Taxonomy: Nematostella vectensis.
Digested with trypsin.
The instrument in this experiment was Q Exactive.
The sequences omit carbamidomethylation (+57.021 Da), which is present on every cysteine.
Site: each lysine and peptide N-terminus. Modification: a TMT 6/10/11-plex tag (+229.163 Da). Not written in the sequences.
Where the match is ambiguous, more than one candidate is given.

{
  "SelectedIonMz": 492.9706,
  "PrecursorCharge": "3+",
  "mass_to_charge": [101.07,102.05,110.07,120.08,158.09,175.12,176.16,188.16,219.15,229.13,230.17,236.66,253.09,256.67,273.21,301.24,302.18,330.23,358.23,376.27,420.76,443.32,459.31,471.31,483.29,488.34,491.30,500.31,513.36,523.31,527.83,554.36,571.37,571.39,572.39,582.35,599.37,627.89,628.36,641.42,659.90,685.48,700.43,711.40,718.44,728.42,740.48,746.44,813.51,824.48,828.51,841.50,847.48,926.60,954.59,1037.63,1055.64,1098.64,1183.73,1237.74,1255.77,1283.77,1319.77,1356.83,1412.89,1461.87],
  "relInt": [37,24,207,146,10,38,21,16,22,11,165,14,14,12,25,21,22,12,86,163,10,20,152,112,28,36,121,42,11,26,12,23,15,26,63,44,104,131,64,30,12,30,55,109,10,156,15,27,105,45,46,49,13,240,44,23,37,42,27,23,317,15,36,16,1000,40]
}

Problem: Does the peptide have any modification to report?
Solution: Yes. Modification entry: oxidation on M7.

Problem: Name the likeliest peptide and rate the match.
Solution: NRVEIIM[Oxidation]K (99%)

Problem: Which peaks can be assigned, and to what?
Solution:
- 926.60: a6
- 230.17: intact tag
- 376.27: y1
- 728.42: b4
- 459.31: y2-CH4SO
- 711.40: b4-NH3
- 813.51: a5
- 572.39: y3-CH4SO
- 700.43: a4
- 841.50: b5
- 824.48: b5-NH3
- 582.35: b3-NH3
- 954.59: b6
- 500.31: b2
- 685.48: y4-CH4SO
- 483.29: b2-NH3
- 523.31: y2
- 571.39: a3
- 102.05: imm. E
- 1037.63: b7-CH4SO